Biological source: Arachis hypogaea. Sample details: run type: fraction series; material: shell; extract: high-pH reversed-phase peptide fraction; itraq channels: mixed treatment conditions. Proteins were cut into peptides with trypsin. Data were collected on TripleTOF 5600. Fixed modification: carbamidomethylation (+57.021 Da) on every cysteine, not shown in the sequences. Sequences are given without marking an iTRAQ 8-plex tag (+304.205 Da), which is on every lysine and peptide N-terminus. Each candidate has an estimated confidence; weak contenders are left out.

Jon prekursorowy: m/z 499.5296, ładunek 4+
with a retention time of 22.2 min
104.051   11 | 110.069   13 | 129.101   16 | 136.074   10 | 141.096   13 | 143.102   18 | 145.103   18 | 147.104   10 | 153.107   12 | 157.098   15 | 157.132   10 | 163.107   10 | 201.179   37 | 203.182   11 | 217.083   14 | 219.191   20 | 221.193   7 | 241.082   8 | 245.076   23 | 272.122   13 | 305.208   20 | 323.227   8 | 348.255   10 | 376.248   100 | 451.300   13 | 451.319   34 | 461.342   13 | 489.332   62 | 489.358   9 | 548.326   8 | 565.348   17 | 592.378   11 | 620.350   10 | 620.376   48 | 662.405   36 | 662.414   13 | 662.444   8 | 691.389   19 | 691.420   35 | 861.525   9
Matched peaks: 451.319 (y1 +K) | 662.414 (y3 +PN) | 376.248 (b1 +A) | 489.332 (b2 +I) | 620.376 (b3 +M) | 691.420 (b4 +A) | 861.525 (b6 +IG) | 548.326 (y2-NH3) | 348.255 (a1) | 461.342 (a2) | 592.378 (a3) | 129.101 (int. GV-CO) | 157.098 (int. GV) | 217.083 (int. DE-CO) | 245.076 (int. DE) | 272.122 (int. GVD) | 104.051 (M immonium)
Best match: AIMAIGVDEEPNK (confident)
Modified residues: only the fixed ones | Formula: C73[13C]14H147N21[15N]2O27S | Calculated monoisotopic mass: 1994.0968 Da | Precursor mass error: -3.7 ppm | Bond coverage: 7 of 12 | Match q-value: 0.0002 | Observed mass: 1994.089 Da | Order taken from the database: I5-G6, V7-E10, P11-N12